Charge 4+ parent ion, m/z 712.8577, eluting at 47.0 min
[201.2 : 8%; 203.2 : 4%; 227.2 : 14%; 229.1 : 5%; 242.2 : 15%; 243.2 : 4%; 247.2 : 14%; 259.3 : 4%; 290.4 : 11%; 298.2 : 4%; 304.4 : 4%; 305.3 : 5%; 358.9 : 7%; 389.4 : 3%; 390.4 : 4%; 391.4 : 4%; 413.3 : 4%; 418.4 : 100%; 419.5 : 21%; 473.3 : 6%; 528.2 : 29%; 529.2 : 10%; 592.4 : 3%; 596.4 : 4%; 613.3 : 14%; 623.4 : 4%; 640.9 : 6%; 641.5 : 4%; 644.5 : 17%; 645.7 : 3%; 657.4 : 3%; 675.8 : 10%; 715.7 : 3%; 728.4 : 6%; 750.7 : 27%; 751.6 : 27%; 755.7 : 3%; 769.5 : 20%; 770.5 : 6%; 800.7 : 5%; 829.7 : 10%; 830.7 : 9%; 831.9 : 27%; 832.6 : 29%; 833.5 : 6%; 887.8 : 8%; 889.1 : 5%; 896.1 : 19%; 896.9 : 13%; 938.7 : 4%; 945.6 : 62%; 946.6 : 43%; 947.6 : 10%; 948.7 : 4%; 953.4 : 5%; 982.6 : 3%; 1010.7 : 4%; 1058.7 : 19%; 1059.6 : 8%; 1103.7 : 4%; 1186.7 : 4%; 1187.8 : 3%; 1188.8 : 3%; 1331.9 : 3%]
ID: (itraq8)-LPEADDIQYPSM(ox)LLLTADHDDR
ID confidence: 99%
Molecular formula: C116[13C]7H194N31[15N]O43S
Theoretical neutral mass: 2847.3903 Da
Precursor mass error: +4.0 ppm
Share of listed intensity explained: 54%
Bond coverage: 12 of 21
Precursor neutral mass: 2847.402 Da
Order not fixed by the main ion series: P2-E3, P10-L15, D18-H19, D21-R22
Interpreted peaks:
[201.2 : 8% ?; 203.2 : 4% y3^2+; 227.2 : 14% ?; 229.1 : 5% ?; 242.2 : 15% ?; 243.2 : 4% ?; 247.2 : 14% ?; 259.3 : 4% ?; 290.4 : 11% y2; 298.2 : 4% ?; 304.4 : 4% ?; 305.3 : 5% ?; 358.9 : 7% ?; 389.4 : 3% ?; 390.4 : 4% a1; 391.4 : 4% ?; 413.3 : 4% ?; 418.4 : 100% b1; 419.5 : 21% b1 13C; 473.3 : 6% ?; 528.2 : 29% ?; 529.2 : 10% ?; 592.4 : 3% ?; 596.4 : 4% ?; 613.3 : 14% ?; 623.4 : 4% ?; 640.9 : 6% ?; 641.5 : 4% ?; 644.5 : 17% b3; 645.7 : 3% ?; 657.4 : 3% y5; 675.8 : 10% b9^2+; 715.7 : 3% b4; 728.4 : 6% y6; 750.7 : 27% y13^2+; 751.6 : 27% ?; 755.7 : 3% ?; 769.5 : 20% ?; 770.5 : 6% ?; 800.7 : 5% ?; 829.7 : 10% y7; 830.7 : 9% ?; 831.9 : 27% y14^2+ or b12-18^2+; 832.6 : 29% ?; 833.5 : 6% ?; 887.8 : 8% ?; 889.1 : 5% ?; 896.1 : 19% y15^2+; 896.9 : 13% ?; 938.7 : 4% ?; 945.6 : 62% b6; 946.6 : 43% b6 13C; 947.6 : 10% ?; 948.7 : 4% ?; 953.4 : 5% ?; 982.6 : 3% ?; 1010.7 : 4% ?; 1058.7 : 19% b7; 1059.6 : 8% b7 13C; 1103.7 : 4% ?; 1186.7 : 4% b8; 1187.8 : 3% b8 13C; 1188.8 : 3% ?; 1331.9 : 3% b9-18]

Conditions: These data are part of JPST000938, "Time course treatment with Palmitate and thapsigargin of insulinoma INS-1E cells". Taxonomy: Rattus rattus. Protease: trypsin. Instrument: LTQ Orbitrap Velos (fragmentation by CID). The fragment scans are low resolution (about ±0.5 m/z).